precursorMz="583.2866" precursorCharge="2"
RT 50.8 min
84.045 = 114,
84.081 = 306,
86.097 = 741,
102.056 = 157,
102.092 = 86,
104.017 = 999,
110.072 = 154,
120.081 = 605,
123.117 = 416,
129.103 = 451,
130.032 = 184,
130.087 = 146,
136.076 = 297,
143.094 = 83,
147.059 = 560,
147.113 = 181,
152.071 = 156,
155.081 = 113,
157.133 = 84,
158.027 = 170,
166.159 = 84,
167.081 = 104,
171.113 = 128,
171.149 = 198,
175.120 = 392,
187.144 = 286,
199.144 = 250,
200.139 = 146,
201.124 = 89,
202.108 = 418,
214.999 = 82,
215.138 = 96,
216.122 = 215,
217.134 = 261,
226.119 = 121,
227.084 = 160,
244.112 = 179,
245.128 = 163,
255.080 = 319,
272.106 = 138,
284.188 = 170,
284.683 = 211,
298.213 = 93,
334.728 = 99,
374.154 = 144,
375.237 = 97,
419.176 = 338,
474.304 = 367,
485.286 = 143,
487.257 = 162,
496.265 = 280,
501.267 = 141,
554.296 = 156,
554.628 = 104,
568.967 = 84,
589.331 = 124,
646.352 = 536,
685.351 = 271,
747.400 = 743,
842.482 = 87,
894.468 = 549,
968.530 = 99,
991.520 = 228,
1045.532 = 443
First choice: C[+71.0371]PFTGDVSIR (high)
Modifications: propionamide on C1; Formula: C50H80N14O16S; Precursor error: -0.9 ppm; Matched intensity: 39%; Protein: Small ribosomal subunit protein uS17 (Esi_0002_0268, D7FQB6); Protein's organism: Ectocarpus siliculosus; Observed mass: 1164.559 Da
Ion assignments:
86.097 → immonium L/I
120.081 → immonium F
147.059 → a1
175.120 → y1
244.112 → a2
272.106 → b2
375.237 → y3
419.176 → b3
474.304 → y4
487.257 → y9-H2O²⁺
496.265 → y9²⁺
589.331 → y5
646.352 → y6
747.400 → y7
894.468 → y8
991.520 → y9

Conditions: Sample from Ectocarpus siliculosus. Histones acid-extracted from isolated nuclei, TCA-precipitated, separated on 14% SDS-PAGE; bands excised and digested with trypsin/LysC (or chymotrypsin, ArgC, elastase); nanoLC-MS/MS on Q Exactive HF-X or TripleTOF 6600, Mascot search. The digestion used trypsin. Fragmentation: HCD; instrument: Q Exactive HF-X.